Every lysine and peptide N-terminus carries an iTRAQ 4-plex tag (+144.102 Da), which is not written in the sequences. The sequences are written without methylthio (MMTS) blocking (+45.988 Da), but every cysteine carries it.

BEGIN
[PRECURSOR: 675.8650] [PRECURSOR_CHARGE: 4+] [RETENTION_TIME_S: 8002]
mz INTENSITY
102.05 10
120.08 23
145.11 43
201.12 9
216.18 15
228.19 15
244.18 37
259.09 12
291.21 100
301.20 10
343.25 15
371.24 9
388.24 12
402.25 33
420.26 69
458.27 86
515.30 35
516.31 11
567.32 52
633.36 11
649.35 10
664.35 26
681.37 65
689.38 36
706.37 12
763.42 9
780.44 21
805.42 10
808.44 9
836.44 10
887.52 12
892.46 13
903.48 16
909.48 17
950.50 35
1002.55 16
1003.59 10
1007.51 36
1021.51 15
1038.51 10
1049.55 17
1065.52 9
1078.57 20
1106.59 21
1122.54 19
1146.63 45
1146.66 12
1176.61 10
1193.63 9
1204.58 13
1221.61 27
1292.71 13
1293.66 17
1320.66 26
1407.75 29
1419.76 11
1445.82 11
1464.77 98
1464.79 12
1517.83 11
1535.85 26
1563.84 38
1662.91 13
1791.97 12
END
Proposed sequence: VVDGPFKDFNGVVEEVNFEK
Confidence: almost certain
PTMs: only the fixed ones; Molecular formula: C116[13C]9H190N27[15N]3O36; Precursor mass error: +5.1 ppm; Share of listed intensity explained: 66%; Cleavages seen: 16 of 19; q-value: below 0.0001; Species: Acidithiobacillus ferrooxidans
Identified fragments: 102.05: immonium E, 120.08: immonium F, 145.11: intact tag, 216.18: a1, 244.18: b1, 259.09: EE internal, 291.21: y1, 343.25: b2, 402.25: y2-18, 420.26: y2, 458.27: b3, 515.30: b4, 516.31: b7^2+, 567.32: y3, 664.35: y4-17, 681.37: y4, 763.42: y5-17, 780.44: y5, 892.46: y6-17, 909.48: y6, 1021.51: y7-17, 1038.51: y7, 1146.63: b8, 1293.66: y10, 1407.75: b10, 1464.77: b11, 1535.85: a12, 1563.84: b12, 1662.91: b13, 1791.97: b14

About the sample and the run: Organism: Acidithiobacillus ferrooxidans ATCC 53993. Recorded for this sample: strain: ATCC 53993; material: cells; itraq mix: control (114), adapted to 100 mM CdSO4 (115), 60 min shock in 75 mM CdSO4 (116). For digestion, trypsin was used. Instrument for these spectra: TripleTOF 5600.